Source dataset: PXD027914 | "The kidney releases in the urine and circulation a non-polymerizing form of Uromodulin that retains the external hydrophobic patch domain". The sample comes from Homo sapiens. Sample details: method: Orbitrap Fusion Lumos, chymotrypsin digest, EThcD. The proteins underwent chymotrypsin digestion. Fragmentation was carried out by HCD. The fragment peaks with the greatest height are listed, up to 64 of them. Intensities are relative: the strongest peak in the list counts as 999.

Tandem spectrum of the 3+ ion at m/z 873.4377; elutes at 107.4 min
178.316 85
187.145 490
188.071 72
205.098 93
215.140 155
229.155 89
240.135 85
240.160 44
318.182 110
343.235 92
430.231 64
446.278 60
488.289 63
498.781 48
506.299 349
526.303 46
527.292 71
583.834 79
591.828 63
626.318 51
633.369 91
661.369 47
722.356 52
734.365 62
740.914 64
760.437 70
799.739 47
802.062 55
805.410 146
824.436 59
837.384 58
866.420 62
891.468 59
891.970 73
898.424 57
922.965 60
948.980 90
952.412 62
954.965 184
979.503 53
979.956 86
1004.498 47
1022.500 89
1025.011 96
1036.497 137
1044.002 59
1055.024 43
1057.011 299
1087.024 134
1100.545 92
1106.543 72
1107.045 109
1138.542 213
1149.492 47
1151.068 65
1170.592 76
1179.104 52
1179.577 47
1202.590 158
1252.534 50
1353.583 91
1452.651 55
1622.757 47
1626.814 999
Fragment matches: 187.145 a2, 205.098 y1, 215.140 b2, 318.182 y2, 343.235 b3, 446.278 y3, 488.289 b4-H2O, 506.299 b4, 633.369 b11++, 722.356 y5, 740.914 b13++, 802.062 y19+++, 837.384 y6, 891.468 b15++, 891.970 b15++ isotope, 948.980 b16++, 952.412 y7, 1022.500 b17++, 1025.011 y17-CH4SO++, 1057.011 y17++, 1087.024 b18++, 1106.543 y18-CH4SO++, 1107.045 y18-CH4SO++ isotope, 1138.542 y18++, 1151.068 b19++, 1170.592 y19-CH4SO++, 1202.590 y19++, 1252.534 y9, 1353.583 y10
Assignment: TLKYPIEHGIITNWDDM[Oxidation]EKIW (confidence 99%)
Modifications: oxidation on M17
Monoisotopic mass: 2617.2887 Da
Precursor error: +1.0 ppm
Share of listed intensity explained: 51%
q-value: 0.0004
Residues the ladder does not order: T1-L2, P5-I11